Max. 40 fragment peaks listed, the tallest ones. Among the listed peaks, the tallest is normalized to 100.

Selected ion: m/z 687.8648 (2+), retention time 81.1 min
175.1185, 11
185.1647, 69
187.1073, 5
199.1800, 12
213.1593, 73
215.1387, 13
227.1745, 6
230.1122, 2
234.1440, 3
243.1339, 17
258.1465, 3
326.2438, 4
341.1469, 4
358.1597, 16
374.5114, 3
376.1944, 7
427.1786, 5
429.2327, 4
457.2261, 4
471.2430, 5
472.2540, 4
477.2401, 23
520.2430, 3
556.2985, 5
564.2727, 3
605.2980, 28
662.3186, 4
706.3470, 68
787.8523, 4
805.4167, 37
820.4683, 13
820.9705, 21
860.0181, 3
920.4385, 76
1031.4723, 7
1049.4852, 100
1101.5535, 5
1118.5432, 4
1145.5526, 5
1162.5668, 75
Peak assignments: 175.1185 y1 | 376.1944 y3 | 477.2401 y4 | 605.2980 y5 | 706.3470 y6 | 805.4167 y7 | 920.4385 y8 | 1049.4852 y9 | 1162.5668 y10 | 213.1593 b2 | 326.2438 b3 | 1031.4723 y9-H2O | 185.1647 a2 | 199.1800 internal-LI-CO | 215.1387 internal-IE-CO | 227.1745 internal-LI | 230.1122 internal-TQ | 243.1339 internal-IE | 358.1597 internal-IED | 457.2261 internal-IEDV | 471.2430 internal-LIED
Ranking:
1. VLIEDVTQTSNR: 99%
Calculated mass: 1373.7151 Da
Precursor mass error: -0.0 ppm
Intensity explained: 87%
Bonds covered: 9 of 11
Protein: Sensory/regulatory protein RpfC (hik, Q6MJD1)
Residues: 384-395
Neutral mass: 1373.715 Da
Order not fixed by the main ion series: V1-L2, S10-N11

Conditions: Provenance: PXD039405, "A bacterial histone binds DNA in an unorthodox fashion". Proteins were proteolysed with trypsin. Peptide fragmentation: HCD.